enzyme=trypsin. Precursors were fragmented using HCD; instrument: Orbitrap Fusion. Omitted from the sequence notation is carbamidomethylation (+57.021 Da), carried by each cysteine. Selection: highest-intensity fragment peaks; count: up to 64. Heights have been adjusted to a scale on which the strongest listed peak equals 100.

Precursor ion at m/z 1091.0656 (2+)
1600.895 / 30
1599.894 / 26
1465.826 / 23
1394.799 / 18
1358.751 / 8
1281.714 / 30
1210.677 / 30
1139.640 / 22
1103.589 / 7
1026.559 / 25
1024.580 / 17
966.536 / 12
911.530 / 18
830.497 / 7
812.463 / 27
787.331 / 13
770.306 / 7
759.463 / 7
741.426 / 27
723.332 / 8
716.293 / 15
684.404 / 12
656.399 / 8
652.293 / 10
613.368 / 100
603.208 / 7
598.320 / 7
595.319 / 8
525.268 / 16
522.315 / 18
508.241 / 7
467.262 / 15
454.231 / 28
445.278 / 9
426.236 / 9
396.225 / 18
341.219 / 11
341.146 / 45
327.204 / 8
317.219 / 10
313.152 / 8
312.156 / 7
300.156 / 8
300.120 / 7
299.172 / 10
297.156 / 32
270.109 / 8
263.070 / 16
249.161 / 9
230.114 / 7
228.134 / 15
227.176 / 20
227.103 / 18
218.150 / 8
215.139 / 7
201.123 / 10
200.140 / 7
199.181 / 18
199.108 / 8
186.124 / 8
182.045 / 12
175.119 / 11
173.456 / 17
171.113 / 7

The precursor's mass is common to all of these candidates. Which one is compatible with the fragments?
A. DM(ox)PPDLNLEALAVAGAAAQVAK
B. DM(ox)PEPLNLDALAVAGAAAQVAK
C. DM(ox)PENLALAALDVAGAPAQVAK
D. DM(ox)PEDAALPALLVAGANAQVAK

Best fit: C
Match counts for b and y ions: 4 for A, 4 for B, 18 for C and 5 for D.

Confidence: 0.99
Explained peaks: 171.113 [int VA], 199.108 [int PE-CO], 200.140 [y2-H2O], 201.123 [y2-NH3], 218.150 [y2], 227.103 [int PE], 228.134 [int NL], 263.070 [b2], 297.156 [int PAQ], 299.172 [int NLA], 300.156 [int ALD], 317.219 [y3], 327.204 [int ALAA], 341.146 [int PEN], 396.225 [int PAQV], 445.278 [y4], 454.231 [int PENL], 467.262 [int PAQVA], 525.268 [int PENLA], 603.208 [b5], 613.368 [y6], 652.293 [b6-CH4SO], 684.404 [y7], 716.293 [b6], 723.332 [b7-CH4SO], 741.426 [y8], 770.306 [b7-NH3], 787.331 [b7], 812.463 [y9], 911.530 [y10], 1026.559 [y11], 1139.640 [y12], 1210.677 [y13], 1281.714 [y14], 1394.799 [y15], 1465.826 [y16]